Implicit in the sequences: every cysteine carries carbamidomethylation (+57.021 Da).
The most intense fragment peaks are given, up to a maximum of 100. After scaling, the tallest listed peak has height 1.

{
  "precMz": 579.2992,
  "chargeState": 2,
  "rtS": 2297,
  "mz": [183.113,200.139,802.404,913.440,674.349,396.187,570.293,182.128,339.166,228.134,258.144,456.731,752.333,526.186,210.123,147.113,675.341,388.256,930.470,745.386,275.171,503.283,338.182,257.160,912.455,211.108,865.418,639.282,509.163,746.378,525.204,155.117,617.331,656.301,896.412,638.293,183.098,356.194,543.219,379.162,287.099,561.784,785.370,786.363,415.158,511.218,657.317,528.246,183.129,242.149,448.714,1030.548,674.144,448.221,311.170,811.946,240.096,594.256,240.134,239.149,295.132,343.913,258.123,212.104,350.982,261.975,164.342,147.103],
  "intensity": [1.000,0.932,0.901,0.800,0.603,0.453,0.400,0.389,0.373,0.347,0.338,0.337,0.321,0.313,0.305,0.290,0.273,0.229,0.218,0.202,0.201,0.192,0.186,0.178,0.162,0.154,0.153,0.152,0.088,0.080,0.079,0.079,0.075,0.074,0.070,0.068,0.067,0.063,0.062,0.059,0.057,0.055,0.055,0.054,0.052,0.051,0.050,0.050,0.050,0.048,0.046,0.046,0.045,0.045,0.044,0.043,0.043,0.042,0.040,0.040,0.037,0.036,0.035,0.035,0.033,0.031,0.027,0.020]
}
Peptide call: QVQGAGNDLQK
Estimated confidence: near certain
Modifications: none
Cleavages seen: 9 of 10
From protein: TIGR03545 family protein (Bd2946, Q6MJ40)
Position in protein: 264-274
Organism: Bdellovibrio bacteriovorus
Observed mass: 1156.584 Da
Order taken from the database: Q1-V2
Marked peaks: 147.11 is y(1)+, 275.17 is y(2)+, 388.26 is y(3)+, 503.28 is y(4)+, 617.33 is y(5)+, 674.35 is y(6)+, 745.39 is y(7)+, 802.40 is y(8)+, 930.47 is y(9)+, 228.13 is b(2)+, 356.19 is b(3)+, 257.16 is y(2)-H2O+, 258.14 is y(2)-NH3+, 657.32 is y(6)-NH3+, 785.37 is y(8)-NH3+, 912.46 is y(9)-H2O+, 913.44 is y(9)-NH3+, 456.73 is y(9)-H2O++, 210.12 is b(2)-H2O+, 211.11 is b(2)-NH3+, 338.18 is b(3)-H2O+, 339.17 is b(3)-NH3+, 396.19 is b(4)-NH3+, 638.29 is b(7)-NH3+, 752.33 is b(8)-H2O+, 865.42 is b(9)-H2O+, 200.14 is a(2)+, 570.29 is parent-H2O++, 242.15 is int. LQ, 287.10 is int. GND

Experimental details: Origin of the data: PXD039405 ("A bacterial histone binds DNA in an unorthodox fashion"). Sample conditions: organism: Bdellovibrio bacteriovorus; material: cells; extract: whole cell extract; method: Q Exactive, HCD, 120 min gradient. Digest: trypsin. Fragmentation: HCD.